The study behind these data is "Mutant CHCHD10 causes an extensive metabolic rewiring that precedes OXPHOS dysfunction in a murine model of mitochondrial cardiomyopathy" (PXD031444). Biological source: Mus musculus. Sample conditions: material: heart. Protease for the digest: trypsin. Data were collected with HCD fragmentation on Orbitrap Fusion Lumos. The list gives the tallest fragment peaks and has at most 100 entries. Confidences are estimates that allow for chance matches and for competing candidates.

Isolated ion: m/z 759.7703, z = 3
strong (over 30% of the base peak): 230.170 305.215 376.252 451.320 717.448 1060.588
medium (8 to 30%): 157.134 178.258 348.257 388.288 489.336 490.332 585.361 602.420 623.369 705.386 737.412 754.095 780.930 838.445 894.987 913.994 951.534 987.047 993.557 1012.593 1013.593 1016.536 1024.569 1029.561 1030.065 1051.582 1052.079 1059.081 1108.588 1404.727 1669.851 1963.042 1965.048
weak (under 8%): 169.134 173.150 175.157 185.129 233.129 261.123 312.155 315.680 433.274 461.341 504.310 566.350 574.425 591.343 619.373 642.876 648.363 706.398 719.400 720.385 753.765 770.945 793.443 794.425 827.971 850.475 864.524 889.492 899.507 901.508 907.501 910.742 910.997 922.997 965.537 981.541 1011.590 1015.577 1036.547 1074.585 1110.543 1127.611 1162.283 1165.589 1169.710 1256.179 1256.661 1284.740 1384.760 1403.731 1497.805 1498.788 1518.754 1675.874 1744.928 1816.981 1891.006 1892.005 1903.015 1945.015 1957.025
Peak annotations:
305.215,tag ion
348.257,a1
376.252,b1
451.320,y1
461.341,a2
489.336,b2
566.350,y2
574.425,a3
585.361,y5 2+
602.420,b3
623.369,y3
642.876,y6 2+
717.448,b4
719.400,y4-H2O
720.385,y4-NH3
737.412,y4
753.765,p-H2O 3+
754.095,p-NH3 3+
770.945,b8 2+
780.930,y8 2+
827.971,b9 2+
838.445,y9 2+
864.524,b5
894.987,y10 2+
913.994,b11 2+
951.534,y11 2+
993.557,b6
1108.588,b7
1169.710,y5
1284.740,y6
1675.874,y9
Interpretation: [+304.2071]-ALLDFEDK[+304.2071]NGDK[+304.2071]
Certainty: 0.99
Alternatives: n/a
PTMs: a TMTpro tag on the N-terminus, a TMTpro tag on K8 and a TMTpro tag on K12
Calculated monoisotopic mass: 2276.2834 Da
Precursor error: +2.5 ppm
Share of listed intensity explained: 41%
From protein: Major vault protein (Mvp, Q9EQK5)
Measured neutral mass: 2276.289 Da